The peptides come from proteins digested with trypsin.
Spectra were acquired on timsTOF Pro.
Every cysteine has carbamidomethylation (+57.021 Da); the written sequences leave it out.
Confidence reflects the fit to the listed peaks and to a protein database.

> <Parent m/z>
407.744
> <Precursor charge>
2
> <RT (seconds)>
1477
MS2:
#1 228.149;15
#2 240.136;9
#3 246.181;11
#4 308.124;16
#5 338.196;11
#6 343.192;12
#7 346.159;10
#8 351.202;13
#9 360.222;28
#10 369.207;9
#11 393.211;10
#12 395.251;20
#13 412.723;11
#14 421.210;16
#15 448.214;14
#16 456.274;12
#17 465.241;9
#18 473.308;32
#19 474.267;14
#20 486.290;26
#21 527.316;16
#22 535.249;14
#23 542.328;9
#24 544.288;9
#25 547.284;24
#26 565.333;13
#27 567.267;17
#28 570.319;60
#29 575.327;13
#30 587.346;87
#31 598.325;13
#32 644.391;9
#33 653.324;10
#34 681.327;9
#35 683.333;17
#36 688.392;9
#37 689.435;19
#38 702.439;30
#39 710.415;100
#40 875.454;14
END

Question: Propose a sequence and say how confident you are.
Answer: NINLNVK
Certainty: good

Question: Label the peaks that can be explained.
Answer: [(246.18, "y(2)"), (360.22, "y(3)"), (473.31, "y(4)"), (587.35, "y(5)"), (343.19, "y(3)-NH3"), (456.27, "y(4)-NH3"), (570.32, "y(5)-NH3")]